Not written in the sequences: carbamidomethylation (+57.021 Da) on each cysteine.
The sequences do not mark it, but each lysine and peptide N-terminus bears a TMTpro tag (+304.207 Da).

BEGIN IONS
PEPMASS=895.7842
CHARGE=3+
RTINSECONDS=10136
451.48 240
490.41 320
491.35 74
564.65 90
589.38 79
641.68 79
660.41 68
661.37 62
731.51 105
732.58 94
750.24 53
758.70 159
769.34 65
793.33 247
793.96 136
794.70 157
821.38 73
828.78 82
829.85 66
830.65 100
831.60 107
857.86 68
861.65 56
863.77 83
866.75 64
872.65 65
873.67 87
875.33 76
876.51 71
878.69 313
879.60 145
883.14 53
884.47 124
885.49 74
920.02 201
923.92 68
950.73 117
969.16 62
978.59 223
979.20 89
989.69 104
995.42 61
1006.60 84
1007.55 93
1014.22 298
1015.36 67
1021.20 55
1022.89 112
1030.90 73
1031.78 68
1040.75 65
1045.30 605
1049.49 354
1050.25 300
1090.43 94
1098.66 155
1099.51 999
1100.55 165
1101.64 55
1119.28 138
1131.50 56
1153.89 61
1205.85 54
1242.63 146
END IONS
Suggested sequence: SAAEMVLSDDNFASIVAAVEEGR
Confidence: probable, 90%
Close rivals: nothing close
PTMs: only the fixed ones; Molecular formula: C108[13C]7H186N28[15N]2O41S; Theoretical neutral mass: 2684.3288 Da; Precursor error: +0.7 ppm; Share of listed intensity explained: 23%; Bonds covered: 9 of 22; From protein: Sarcoplasmic/endoplasmic reticulum calcium ATPase 3 (ATP2A3, Q93084); Location: 729-751; Neutral mass: 2684.331 Da
Explained peaks:
* 490.41 = y4
* 491.35 = y4 13C
* 589.38 = y5
* 660.41 = y6
* 731.51 = y7
* 793.33 = b12^2
* 794.70 = b5
* 828.78 = b13^2
* 830.65 = y8
* 831.60 = y16-H2O^2
* 969.16 = b16-H2O^2
* 1006.60 = b7
* 1049.49 = b18^2
* 1098.66 = b19^2

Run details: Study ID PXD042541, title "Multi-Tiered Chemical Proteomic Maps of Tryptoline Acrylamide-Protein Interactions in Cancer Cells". Taxonomy: Homo sapiens. Sample conditions: strain: Ramos; material: cells. Proteins were proteolysed with trypsin. The method of fragmentation was CID. Fragment m/z values are accurate only to about 0.5.